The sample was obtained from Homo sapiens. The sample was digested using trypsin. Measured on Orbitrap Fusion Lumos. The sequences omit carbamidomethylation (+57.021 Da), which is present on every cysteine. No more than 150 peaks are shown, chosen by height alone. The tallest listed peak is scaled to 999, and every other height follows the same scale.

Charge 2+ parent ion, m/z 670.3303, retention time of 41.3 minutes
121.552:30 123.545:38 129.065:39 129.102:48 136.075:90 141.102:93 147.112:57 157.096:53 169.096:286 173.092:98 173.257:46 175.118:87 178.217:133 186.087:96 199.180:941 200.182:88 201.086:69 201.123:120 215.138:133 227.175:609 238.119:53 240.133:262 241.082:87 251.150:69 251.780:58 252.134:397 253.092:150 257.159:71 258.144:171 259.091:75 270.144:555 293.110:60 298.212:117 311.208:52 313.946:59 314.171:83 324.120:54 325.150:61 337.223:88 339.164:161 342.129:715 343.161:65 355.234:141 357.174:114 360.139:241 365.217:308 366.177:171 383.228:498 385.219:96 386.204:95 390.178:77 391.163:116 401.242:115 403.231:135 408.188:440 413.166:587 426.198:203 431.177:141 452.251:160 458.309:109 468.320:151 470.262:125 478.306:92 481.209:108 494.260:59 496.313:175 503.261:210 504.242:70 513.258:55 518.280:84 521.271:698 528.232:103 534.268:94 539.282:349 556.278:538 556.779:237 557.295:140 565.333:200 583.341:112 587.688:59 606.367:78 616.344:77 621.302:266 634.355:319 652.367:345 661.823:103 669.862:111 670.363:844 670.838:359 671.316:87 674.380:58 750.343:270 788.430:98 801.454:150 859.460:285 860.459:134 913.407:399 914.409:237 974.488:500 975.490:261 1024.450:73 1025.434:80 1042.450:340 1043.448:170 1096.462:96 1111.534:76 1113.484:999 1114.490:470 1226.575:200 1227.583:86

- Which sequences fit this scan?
  ILAEYESMQQK
Conf.: 99%

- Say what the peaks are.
    147.112 y1
  403.231 y3
  534.268 y4
  621.302 y5
  750.343 y6
  913.407 y7
  1042.450 y8
  1113.484 y9
  1226.575 y10
  227.175 b2
  298.212 b3
  129.102 y1-H2O
  257.159 y2-H2O
  258.144 y2-NH3
  385.219 y3-H2O
  386.204 y3-NH3
  1096.462 y9-NH3
  199.180 a2
  661.823 p-NH3^2
  314.171 internal LAE
  136.075 immonium Y
  200.182 a2+i
  914.409 y7+i
  1043.448 y8+i
  1114.490 y9+i
  1227.583 y10+i

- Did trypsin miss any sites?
  Zero missed sites.